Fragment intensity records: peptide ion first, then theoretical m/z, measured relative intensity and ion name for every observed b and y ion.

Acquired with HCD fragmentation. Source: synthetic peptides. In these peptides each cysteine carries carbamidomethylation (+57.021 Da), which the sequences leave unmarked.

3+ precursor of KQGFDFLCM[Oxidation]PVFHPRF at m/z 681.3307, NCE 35
899.489	999 y7;
419.240	669 y3;
703.367	619 y5;
556.299	430 y4;
723.346	330 b6;
836.430	280 b7;
166.086	210 y1;
450.248	200 y7 2+;
802.436	180 y6;
576.278	170 b5;
660.323	90 y10 2+;
996.461	80 b8;
257.161	70 b2;
352.187	60 y5 2+;
278.653	50 y4 2+;
322.187	50 y2;
1046.524	50 y8;
418.719	40 b7 2+;
461.251	40 b4;
523.766	30 y8 2+;
603.781	30 y9 2+;
1206.555	30 y9;
362.177	20 b6 2+;
401.722	20 y6 2+;
498.734	20 b8 2+;
314.182	10 b3;
893.416	10 y14 2+

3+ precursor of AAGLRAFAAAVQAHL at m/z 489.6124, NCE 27
662.878	999 y13 2+;
758.431	380 b8;
567.325	350 y5;
638.362	340 y6;
698.396	290 y14 2+;
468.257	280 y4;
829.468	260 b9;
143.081	250 b2;
269.161	250 y2;
687.394	230 b7;
900.505	190 b10;
709.399	170 y7;
340.198	160 y3;
379.719	120 b8 2+;
284.166	110 y5 2+;
415.238	100 b9 2+;
344.200	60 b7 2+;
780.436	50 y8;
319.685	40 y6 2+;
540.325	40 b6;
577.825	40 y11 2+;
634.367	40 y12 2+;
355.203	30 y7 2+;
450.756	30 b10 2+;
200.103	20 b3;
999.573	20 b11;
132.102	10 y1;
234.632	10 y4 2+

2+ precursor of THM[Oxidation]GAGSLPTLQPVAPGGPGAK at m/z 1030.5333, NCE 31
583.320	999 y7;
850.478	509 y10;
1289.721	400 y14;
239.114	340 b2;
654.357	330 y8;
771.345	170 b8;
372.224	130 y4;
386.149	100 b3;
1210.589	90 b12;
514.208	80 b5;
658.261	80 b7;
429.246	70 y5;
486.267	70 y6;
443.171	60 b4;
1082.530	60 b11;
147.113	50 y1;
571.229	50 b6;
978.537	50 y11;
1406.710	40 b14;
1477.747	40 b15;
1546.859	40 y17;
1674.917	30 y19

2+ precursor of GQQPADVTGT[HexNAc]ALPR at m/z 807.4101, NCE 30
1300.674	999 y11;
314.146	370 b3;
186.087	250 b2;
272.172	190 y2;
918.489	180 y7;
1017.557	130 y8;
1132.584	110 y9;
817.441	90 y6;
385.256	60 y3;
1203.622	60 y10;
456.293	50 y4;
696.331	50 b7;
1428.733	30 y12;
650.841	20 y11 2+;
411.199	10 b4;
482.236	10 b5;
760.420	10 y5

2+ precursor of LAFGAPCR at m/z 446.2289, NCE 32
560.261	999 y5;
707.329	989 y6;
432.202	480 y3;
778.366	360 y7;
185.128	230 b2;
503.239	180 y4;
175.119	70 y1;
354.168	40 y6 2+;
252.123	30 y4 2+;
335.150	20 y2;
389.218	10 b4

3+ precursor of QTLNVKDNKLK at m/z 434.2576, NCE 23
479.788	999 y8 2+;
536.330	999 y9 2+;
586.854	636 y10 2+;
422.766	545 y7 2+;
251.671	363 y4 2+;
617.362	363 y5;
373.232	272 y6 2+;
577.830	272 b10 2+;
147.113	182 y1;
502.335	91 y4;
745.457	91 y6